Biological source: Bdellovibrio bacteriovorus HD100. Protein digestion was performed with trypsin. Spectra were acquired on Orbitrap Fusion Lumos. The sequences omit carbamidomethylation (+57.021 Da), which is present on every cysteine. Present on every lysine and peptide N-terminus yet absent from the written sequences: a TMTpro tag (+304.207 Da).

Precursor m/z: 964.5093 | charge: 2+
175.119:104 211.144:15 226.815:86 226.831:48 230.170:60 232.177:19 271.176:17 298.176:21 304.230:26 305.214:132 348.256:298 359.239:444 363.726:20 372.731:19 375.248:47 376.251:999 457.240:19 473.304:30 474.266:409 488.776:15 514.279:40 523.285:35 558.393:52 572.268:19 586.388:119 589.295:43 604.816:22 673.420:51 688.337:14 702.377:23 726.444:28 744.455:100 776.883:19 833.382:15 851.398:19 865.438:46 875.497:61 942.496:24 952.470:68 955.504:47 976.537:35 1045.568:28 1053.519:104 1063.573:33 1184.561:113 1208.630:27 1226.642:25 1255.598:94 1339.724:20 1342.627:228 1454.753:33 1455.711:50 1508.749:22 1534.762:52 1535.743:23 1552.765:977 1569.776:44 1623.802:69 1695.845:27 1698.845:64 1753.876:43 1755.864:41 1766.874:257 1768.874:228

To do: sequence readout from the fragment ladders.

Neutral mass 1927.004 Da (precursor m/z 964.5093, 2+).

The y-ion series, read from the C-terminus, with a start of 19.018 (water plus a proton):
y1 175.119: +156.101 = R
y3 359.239: +184.120 = a gap consistent with A + L/I
y4 474.266: +115.027 = D
y5 589.295: +115.029 = D
y6 702.377: +113.082 = L/I
y7 865.438: +163.061 = Y
y8 952.470: +87.032 = S
y9 1053.519: +101.049 = T
y10 1184.561: +131.042 = M
y11 1255.598: +71.037 = A
y12 1342.627: +87.029 = S
y13 1455.711: +113.084 = L/I
y14 1552.765: +97.054 = P
Gap between the last y ion and the whole peptide (MH+): 375.25 = A with the terminal +304.21

Here is the b series, read from the N-terminus and starting from a proton (1.007):
b1 376.251: +375.244 = A with the terminal +304.21
b2 473.304: +97.053 = P
b3 586.388: +113.084 = L/I
b4 673.420: +87.032 = S
b5 744.455: +71.035 = A
b6 875.497: +131.042 = M
b7 976.537: +101.040 = T
b8 1063.573: +87.036 = S
b9 1226.642: +163.069 = Y
b10 1339.724: +113.082 = L/I
b11 1454.753: +115.029 = D
b12 1569.776: +115.023 = D
Subtract the last b ion from the whole peptide (MH+, less water): 340.22 = an unresolved gap

Putting the steps together: APLSAMTSYLDD[gap 184.120]R. This is not a full sequence. L stands for leucine or isoleucine, which have the same mass.

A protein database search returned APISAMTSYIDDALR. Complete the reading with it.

AL weighs 184.121, for the gap of 184.120.
Peptide mass: 1927.005 Da (calculated).

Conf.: 99%
Interpreted peaks:
- y1, 175.119
- int PI, 211.144
- y2-NH3, 271.176
- int PIS, 298.176
- whole tag, 305.214
- a1, 348.256
- y3, 359.239
- b1, 376.251
- y4-NH3, 457.240
- b2, 473.304
- y4, 474.266
- a3, 558.393
- y5-NH3, 572.268
- b3, 586.388
- y5, 589.295
- b4, 673.420
- y6, 702.377
- b5-H2O, 726.444
- b5, 744.455
- y14(2+), 776.883
- y7, 865.438
- b6, 875.497
- y8, 952.470
- p-H2O(2+), 955.504
- b7, 976.537
- b8-H2O, 1045.568
- y9, 1053.519
- b8, 1063.573
- y10, 1184.561
- b9-H2O, 1208.630
- b9, 1226.642
- y11, 1255.598
- b10, 1339.724
- y12, 1342.627
- b11, 1454.753
- y13, 1455.711
- y14-H2O, 1534.762
- y14-NH3, 1535.743
- y14, 1552.765
- b12, 1569.776